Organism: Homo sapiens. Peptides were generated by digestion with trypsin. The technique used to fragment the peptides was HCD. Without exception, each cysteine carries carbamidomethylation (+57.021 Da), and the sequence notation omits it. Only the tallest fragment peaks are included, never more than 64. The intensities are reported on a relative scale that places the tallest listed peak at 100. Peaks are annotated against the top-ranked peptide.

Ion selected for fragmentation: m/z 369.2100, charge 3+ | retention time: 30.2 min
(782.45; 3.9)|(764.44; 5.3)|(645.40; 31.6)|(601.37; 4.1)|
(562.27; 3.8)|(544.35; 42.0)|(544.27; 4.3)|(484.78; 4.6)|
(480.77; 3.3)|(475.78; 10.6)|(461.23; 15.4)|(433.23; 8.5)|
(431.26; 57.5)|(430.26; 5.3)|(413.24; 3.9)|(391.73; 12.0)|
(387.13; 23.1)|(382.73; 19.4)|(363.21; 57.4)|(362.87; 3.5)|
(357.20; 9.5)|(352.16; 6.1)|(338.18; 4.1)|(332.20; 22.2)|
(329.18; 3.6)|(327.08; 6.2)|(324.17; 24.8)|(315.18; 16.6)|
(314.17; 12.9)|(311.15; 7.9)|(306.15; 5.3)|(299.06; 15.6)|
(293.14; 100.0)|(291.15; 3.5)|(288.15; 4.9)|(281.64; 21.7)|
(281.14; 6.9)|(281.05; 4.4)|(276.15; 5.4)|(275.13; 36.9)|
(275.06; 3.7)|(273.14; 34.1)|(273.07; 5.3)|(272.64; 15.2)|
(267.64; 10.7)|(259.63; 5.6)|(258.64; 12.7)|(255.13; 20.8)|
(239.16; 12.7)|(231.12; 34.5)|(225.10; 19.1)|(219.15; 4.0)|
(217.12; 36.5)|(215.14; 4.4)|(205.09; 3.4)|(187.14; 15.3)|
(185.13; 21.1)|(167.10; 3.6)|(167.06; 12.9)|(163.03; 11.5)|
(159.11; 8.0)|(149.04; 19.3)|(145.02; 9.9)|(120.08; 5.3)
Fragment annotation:
| m/z | ion |
|---|---|
| 185.13 | y(1) |
| 332.20 | y(2) |
| 431.26 | y(3) |
| 544.35 | y(4) |
| 645.40 | y(5) |
| 782.45 | y(6) |
| 391.73 | y(6)++ |
| 484.78 | y(8)++ |
| 225.10 | b(2) |
| 324.17 | b(3) |
| 461.23 | b(4) |
| 231.12 | b(4)++ |
| 562.27 | b(5) |
| 281.64 | b(5)++ |
| 338.18 | b(6)++ |
| 764.44 | y(6)-H2O |
| 382.73 | y(6)-H2O++ |
| 475.78 | y(8)-H2O++ |
| 306.15 | b(3)-H2O |
| 272.64 | b(5)-H2O++ |
| 329.18 | b(6)-H2O++ |
| 433.23 | a(4) |
| 363.21 | precursor-H2O+++ |
| 187.14 | internal TL-CO |
| 215.14 | internal TL |
| 120.08 | Imm-F |
Sequence: HSVHTLVFR[+10.0083] - confident
Mods: a heavy SILAC label on R9 | Elemental formula: C44[13C]6H78N12[15N]4O12 | Calculated monoisotopic mass: 1104.6068 Da | Error: +1.3 ppm | Protein match: Pleiotropic regulator 1 (PLRG1, O43660) | Position in protein: 8-16 | Taxon: Homo sapiens | Observed mass: 1104.608 Da | Order taken from the database: none